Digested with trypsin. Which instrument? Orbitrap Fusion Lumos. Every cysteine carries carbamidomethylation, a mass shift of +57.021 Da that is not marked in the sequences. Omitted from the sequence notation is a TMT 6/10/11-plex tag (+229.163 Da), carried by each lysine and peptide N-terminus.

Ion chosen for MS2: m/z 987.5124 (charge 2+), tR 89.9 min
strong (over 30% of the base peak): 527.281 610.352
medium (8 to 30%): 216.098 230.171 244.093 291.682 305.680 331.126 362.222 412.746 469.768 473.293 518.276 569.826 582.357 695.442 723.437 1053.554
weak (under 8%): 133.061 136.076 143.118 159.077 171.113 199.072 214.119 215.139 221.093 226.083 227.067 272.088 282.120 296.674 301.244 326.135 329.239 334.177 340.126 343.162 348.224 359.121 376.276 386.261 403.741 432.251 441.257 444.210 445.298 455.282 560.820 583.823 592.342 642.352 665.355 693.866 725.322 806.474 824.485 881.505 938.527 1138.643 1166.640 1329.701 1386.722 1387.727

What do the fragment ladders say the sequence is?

Precursor neutral mass is 1973.010 Da (m/z 987.5124, charge state 2+).

Starting from a proton (1.007), the b series reads from the N-terminus:
b1 329.239: +328.232 = V with the terminal +229.16
b2 386.261: +57.022 = G
b3 473.293: +87.032 = S
b4 610.352: +137.059 = H
b5 723.437: +113.085 = L/I
b6 824.485: +101.048 = T
b7 881.505: +57.020 = G
b8 938.527: +57.022 = G
b9 1053.554: +115.027 = D
b10 1166.640: +113.086 = L/I
b11 1329.701: +163.061 = Y
b12 1386.722: +57.021 = G
What is left from the last b ion to MH+ less water: 569.28 = an unresolved gap

What the steps support is VGSHLTGGDLYG(569.28 Da); they leave the rest open. I and L are not distinguished.

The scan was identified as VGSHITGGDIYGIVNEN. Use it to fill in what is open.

The gap of 569.28 is IVNEN, calculated 569.281.
Calculated mass 1973.006 Da; observed 1973.010 Da.

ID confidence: secure
Assignments: b9^2+ at 527.281 | b4 at 610.352 | b9 at 1053.554 | b5 at 723.437 | a4 at 582.357 | y2-H2O at 244.093 | tag ion at 230.171 | b3 at 473.293 | internal TGGD at 331.126 | b8^2+ at 469.768 | b9-H2O^2+ at 518.276 | internal TGG at 216.098 | a5 at 695.442 | b10^2+ at 583.823 | imm Y at 136.076 | internal VN at 214.119 | b6 at 824.485 | b1 at 329.239 | b2 at 386.261 | a1 at 301.244 | b4-H2O at 592.342 | a3 at 445.298 | b10 at 1166.640 | b12^2+ at 693.866 | b12 iso1 at 1387.727 | internal GI-CO at 143.118 | internal VNE at 343.162 | internal GSH at 282.120 | y3-NH3 at 359.121 | b12 at 1386.722 | internal IYG at 334.177 | b3-H2O at 455.282 | y1 at 133.061 | b8 at 938.527 | a10 at 1138.643 | internal YG at 221.093 | internal GI at 171.113 | b7 at 881.505 | internal TG at 159.077 | internal IT at 215.139 | b11 at 1329.701 | b11^2+ at 665.355 | b6-H2O at 806.474